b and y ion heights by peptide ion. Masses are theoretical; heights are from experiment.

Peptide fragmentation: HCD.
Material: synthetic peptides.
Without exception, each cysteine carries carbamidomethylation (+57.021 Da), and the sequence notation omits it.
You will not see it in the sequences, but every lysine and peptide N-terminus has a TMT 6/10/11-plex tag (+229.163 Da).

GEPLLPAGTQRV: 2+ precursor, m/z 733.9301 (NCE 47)
1051.626 / 0.21 y10, 964.567 / 0.02 b8, 954.573 / 0.02 y9, 907.545 / 0.02 b7, 841.489 / 0.06 y8, 836.508 / 0.02 b6, 739.455 / 0.35 b5, 728.405 / 0.26 y7,
631.352 / 0.04 y6, 626.371 / 0.91 b4, 560.315 / 0.05 y5, 513.287 / 0.50 b3, 503.294 / 0.02 y4, 416.234 / 1.00 b2, 402.246 / 0.07 y3, 287.192 / 0.56 b1,
274.187 / 0.07 y2, 118.086 / 0.01 y1

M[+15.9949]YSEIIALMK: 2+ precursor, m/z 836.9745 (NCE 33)
1296.744 / 0.35 y9, 1166.633 / 0.15 b8, 1133.680 / 0.24 y8, 1053.549 / 0.26 b7, 1046.648 / 0.16 y7, 982.512 / 0.29 b6, 917.606 / 0.37 y6, 869.428 / 0.36 b5,
756.344 / 0.33 b4, 691.437 / 0.96 y4, 627.301 / 0.10 b3, 620.400 / 0.65 y3, 540.269 / 0.14 b2, 507.316 / 0.74 y2, 377.206 / 0.45 b1, 376.276 / 1.00 y1

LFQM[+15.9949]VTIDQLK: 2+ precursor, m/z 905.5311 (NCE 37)
1321.702 / 0.03 b9, 1193.644 / 0.08 b8, 1045.646 / 0.18 y7, 965.533 / 0.08 b6, 946.577 / 0.38 y6, 845.529 / 0.28 y5, 765.417 / 0.13 b4, 732.445 / 0.44 y4,
618.381 / 0.67 b3, 617.418 / 0.90 y3, 490.323 / 0.62 b2, 489.360 / 0.31 y2, 376.276 / 0.82 y1, 343.254 / 1.00 b1

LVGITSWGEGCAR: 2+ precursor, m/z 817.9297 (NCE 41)
1292.605 / 0.32 y12, 1193.537 / 0.30 y11, 1172.651 / 0.02 b9, 1136.515 / 0.08 y10, 1043.609 / 0.08 b8, 1023.431 / 0.19 y9, 922.384 / 0.11 y8, 835.352 / 0.09 y7,
800.508 / 0.16 b6, 713.476 / 0.19 b5, 649.272 / 0.14 y6, 612.428 / 0.26 b4, 592.251 / 0.03 y5, 499.344 / 0.47 b3, 463.208 / 0.46 y4, 442.323 / 0.30 b2,
406.187 / 0.02 y3, 343.254 / 1.00 b1, 246.156 / 0.10 y2, 175.119 / 0.43 y1

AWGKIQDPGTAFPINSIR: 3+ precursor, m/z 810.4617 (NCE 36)
1287.669 / 0.03 y12, 1257.736 / 0.04 b7, 1172.642 / 0.76 y11, 1142.709 / 0.02 b6, 1128.133 / 0.04 b17^2+, 1075.589 / 0.05 y10, 1071.591 / 0.02 b16^2+, 1065.089 / 0.05 y17^2+,
1018.568 / 0.03 y9, 972.049 / 0.04 y16^2+, 971.054 / 0.02 b14^2+, 917.520 / 0.05 y8, 914.512 / 0.02 b13^2+, 901.566 / 0.02 b4, 865.985 / 0.09 b12^2+, 846.483 / 0.06 y7,
792.451 / 0.12 b11^2+, 756.932 / 0.08 b10^2+, 706.409 / 0.04 b9^2+, 699.415 / 0.11 y6, 677.898 / 0.01 b8^2+, 629.371 / 1.00 b7^2+, 602.362 / 0.02 y5, 571.858 / 0.09 b6^2+,
507.829 / 0.05 b5^2+, 489.278 / 0.02 y4, 487.287 / 0.04 b2, 451.287 / 0.06 b4^2+, 375.235 / 0.02 y3, 301.207 / 0.11 b1, 288.203 / 0.02 y2, 175.119 / 0.18 y1

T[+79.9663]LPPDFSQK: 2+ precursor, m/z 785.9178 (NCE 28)
1160.651 / 0.23 y8, 1047.567 / 1.00 y7, 950.514 / 0.10 y6, 853.462 / 0.04 y5, 833.401 / 0.09 b5, 738.435 / 0.28 y4, 621.321 / 0.02 b3, 591.366 / 0.07 y3,
580.829 / 0.01 y8^2+, 524.268 / 0.44 b2, 504.334 / 0.05 y2, 411.184 / 0.38 b1, 376.276 / 0.13 y1

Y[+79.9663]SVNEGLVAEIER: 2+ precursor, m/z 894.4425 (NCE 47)
1315.685 / 0.02 y12, 1171.560 / 0.01 b8, 1129.585 / 0.02 y10, 1072.491 / 0.08 b7, 1015.542 / 0.02 y9, 959.407 / 0.32 b6, 902.386 / 0.11 b5, 886.499 / 0.11 y8,
829.478 / 0.03 y7, 773.343 / 0.25 b4, 716.394 / 0.05 y6, 659.300 / 0.20 b3, 617.325 / 0.09 y5, 560.232 / 0.34 b2, 546.288 / 0.06 y4, 473.200 / 0.46 b1,
417.246 / 0.27 y3, 304.162 / 0.14 y2, 175.119 / 1.00 y1

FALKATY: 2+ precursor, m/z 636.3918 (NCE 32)
895.545 / 0.61 y6, 824.508 / 0.30 y5, 711.424 / 0.37 y4, 561.360 / 0.37 b3, 545.855 / 1.00 b6^2+, 495.331 / 0.82 b5^2+, 459.812 / 0.67 b4^2+, 448.276 / 0.48 b2,
377.239 / 0.64 b1, 283.129 / 0.02 y2, 182.081 / 0.03 y1

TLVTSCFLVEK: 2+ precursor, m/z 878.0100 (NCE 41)
1424.802 / 0.02 y10, 1379.744 / 0.02 b10, 1311.718 / 0.04 y9, 1250.702 / 0.05 b9, 1212.650 / 0.10 y8, 1151.633 / 0.14 b8, 1111.602 / 0.08 y7, 1038.549 / 0.22 b7,
1024.570 / 0.07 y6, 891.481 / 0.27 b6, 864.539 / 0.12 y5, 731.450 / 0.15 b5, 717.471 / 0.16 y4, 644.418 / 0.26 b4, 604.387 / 0.32 y3, 543.370 / 0.60 b3,
505.318 / 0.44 y2, 444.302 / 1.00 b2, 376.276 / 0.56 y1, 331.218 / 0.95 b1

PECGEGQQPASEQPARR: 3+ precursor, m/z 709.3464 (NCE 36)
1115.499 / 0.67 b8, 1011.533 / 0.50 y9, 987.440 / 0.96 b7, 976.460 / 0.73 b16^2+, 900.408 / 0.14 y16^2+, 859.382 / 0.47 b6, 843.443 / 0.12 y7, 835.887 / 0.36 y15^2+,
802.360 / 1.00 b5, 755.871 / 0.12 y14^2+, 673.318 / 0.39 b4, 662.839 / 0.50 y12^2+, 627.369 / 0.05 y5, 616.296 / 0.28 b3, 570.299 / 0.07 y10^2+, 506.270 / 0.71 y9^2+,
499.310 / 0.18 y4, 456.266 / 0.38 b2, 422.225 / 0.09 y7^2+, 314.188 / 0.35 y5^2+, 250.159 / 0.21 y4^2+, 175.119 / 0.62 y1

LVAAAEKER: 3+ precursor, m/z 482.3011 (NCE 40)
1102.642 / 0.07 y8, 1003.573 / 0.19 y7, 932.536 / 0.10 y6, 861.499 / 0.06 y5, 784.477 / 0.08 b6, 661.419 / 0.02 y3, 655.434 / 0.09 b5, 635.892 / 0.16 b8^2+,
584.397 / 0.25 b4, 571.371 / 0.08 b7^2+, 551.825 / 0.26 y8^2+, 513.360 / 0.27 b3, 502.290 / 0.15 y7^2+, 466.772 / 0.05 y6^2+, 442.323 / 0.28 b2, 431.253 / 0.02 y5^2+,
343.254 / 0.31 b1, 331.213 / 0.10 y3^2+, 304.162 / 0.04 y2, 175.119 / 1.00 y1